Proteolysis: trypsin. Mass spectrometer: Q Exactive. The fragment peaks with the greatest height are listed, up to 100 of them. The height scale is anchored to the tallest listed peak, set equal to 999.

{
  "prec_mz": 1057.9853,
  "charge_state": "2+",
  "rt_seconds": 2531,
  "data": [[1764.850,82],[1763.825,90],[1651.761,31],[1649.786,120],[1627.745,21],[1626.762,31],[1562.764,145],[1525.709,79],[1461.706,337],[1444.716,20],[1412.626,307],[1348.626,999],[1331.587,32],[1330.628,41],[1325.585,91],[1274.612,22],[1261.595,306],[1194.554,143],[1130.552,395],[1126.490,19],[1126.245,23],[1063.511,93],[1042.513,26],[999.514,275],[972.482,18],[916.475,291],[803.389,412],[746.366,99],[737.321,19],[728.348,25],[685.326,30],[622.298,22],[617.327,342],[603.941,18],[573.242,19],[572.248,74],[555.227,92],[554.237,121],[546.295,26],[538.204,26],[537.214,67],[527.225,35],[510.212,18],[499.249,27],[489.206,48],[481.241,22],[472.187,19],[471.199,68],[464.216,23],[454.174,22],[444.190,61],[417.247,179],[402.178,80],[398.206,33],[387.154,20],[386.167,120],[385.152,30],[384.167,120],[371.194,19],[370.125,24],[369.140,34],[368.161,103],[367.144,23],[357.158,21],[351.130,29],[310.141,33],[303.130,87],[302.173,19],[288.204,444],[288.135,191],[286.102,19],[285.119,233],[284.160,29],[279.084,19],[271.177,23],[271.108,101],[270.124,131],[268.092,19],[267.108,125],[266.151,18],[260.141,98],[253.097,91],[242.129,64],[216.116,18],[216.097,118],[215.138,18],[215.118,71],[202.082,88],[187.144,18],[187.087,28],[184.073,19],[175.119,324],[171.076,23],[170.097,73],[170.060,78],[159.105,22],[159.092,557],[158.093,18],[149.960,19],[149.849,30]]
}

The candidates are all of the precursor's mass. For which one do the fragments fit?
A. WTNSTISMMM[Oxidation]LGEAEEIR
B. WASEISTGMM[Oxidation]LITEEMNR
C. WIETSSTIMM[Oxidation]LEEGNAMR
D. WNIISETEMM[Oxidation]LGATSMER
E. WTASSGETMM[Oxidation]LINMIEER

Answer: A

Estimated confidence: highly likely
Fragment matches:
mz,ion
158.093,y1-NH3
159.092,imm(W)
175.119,y1
184.073,int. NS-H2O
187.144,int. TI-CO
202.082,int. NS
215.138,int. TI
216.097,int. TN
260.141,a2
270.124,b2-H2O
271.177,y2-NH3
279.084,int. MM[Oxidation]
284.160,int. STI-H2O
285.119,int. TNS-H2O
288.135,b2
288.204,y2
302.173,int. STI
303.130,int. TNS
371.194,int. LGEA
384.167,b3-H2O
385.152,b3-NH3
387.154,int. GEAE
402.178,b3
417.247,y3
471.199,b4-H2O
472.187,b4-NH3
489.206,b4
546.295,y4
572.248,b5-H2O
617.327,y5
685.326,b6-H2O
746.366,y6
803.389,y7
916.475,y8
999.514,y9-CH4SO
1063.511,y9
1130.552,y10-CH4SO
1194.554,y10
1261.595,y11-CH4SO
1325.585,y11
1348.626,y12-CH4SO
1412.626,y12
1461.706,y13-CH4SO
1525.709,y13
1562.764,y14-CH4SO
1626.762,y14
1649.786,y15-CH4SO
1763.825,y16-CH4SO